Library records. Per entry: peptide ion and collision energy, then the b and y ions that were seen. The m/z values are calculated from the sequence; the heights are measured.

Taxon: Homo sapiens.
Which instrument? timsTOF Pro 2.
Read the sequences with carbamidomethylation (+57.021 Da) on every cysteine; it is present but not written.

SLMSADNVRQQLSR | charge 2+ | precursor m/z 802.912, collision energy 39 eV
	332.16  100 <b3>
	605.26  98 <b6>
	631.35  22 <y5>
	787.45  45 <y6>
	1000.56  18 <y8>
	1115.59  42 <y9>

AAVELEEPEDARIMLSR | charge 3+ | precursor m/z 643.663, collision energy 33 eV
	242.15  9 <b3>
	371.19  54 <b4>
	375.24  31 <y3>
	423.75  100 <y7^2+>
	481.27  32 <y8^2+>
	506.28  51 <y4>
	545.79  51 <y9^2+>
	594.31  50 <y10^2+>
	619.36  18 <y5>
	658.84  33 <y11^2+>
	723.36  43 <y12^2+>
	779.90  37 <y13^2+>
	839.41  7 <b8>
	844.42  43 <y14^2+>
	846.50  7 <y7>
	893.95  8 <y15^2+>
	1187.62  7 <y10>

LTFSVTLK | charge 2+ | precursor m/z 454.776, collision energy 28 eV
	260.20  29 <y2>
	361.24  83 <y3>
	460.31  20 <y4>
	547.34  68 <y5>
	649.36  37 <b6>
	694.41  100 <y6>
	795.46  20 <y7>

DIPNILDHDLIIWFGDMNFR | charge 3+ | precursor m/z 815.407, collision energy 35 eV
	322.19  13 <y2>
	436.23  14 <y3>
	440.21  5 <b4>
	443.70  26 <y7^2+>
	459.74  26 <b8^2+>
	517.25  18 <b9^2+>
	536.74  32 <y8^2+>
	553.30  12 <b5>
	567.27  22 <y4>
	573.79  6 <b10^2+>
	593.28  19 <y9^2+>
	630.34  100 <b11^2+>
	682.30  31 <y5>
	686.88  5 <b12^2+>
	739.32  69 <y6>
	779.92  34 <b13^2+>
	886.39  26 <y7>
	918.47  6 <b8>
	1033.49  12 <b9>
	1072.47  22 <y8>
	1108.55  26 <y18^2+>
	1146.58  21 <b10>
	1185.55  23 <y9>
	1259.66  21 <b11>
	1298.64  17 <y10>
	1372.75  19 <b12>
	1558.83  14 <b13>

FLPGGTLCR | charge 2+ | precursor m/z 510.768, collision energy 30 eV
	261.16  22 <b2>
	335.15  18 <y2>
	448.23  7 <y3>
	549.28  24 <y4>
	573.30  30 <b6>
	606.30  57 <y5>
	663.32  100 <y6>
	760.38  73 <y7>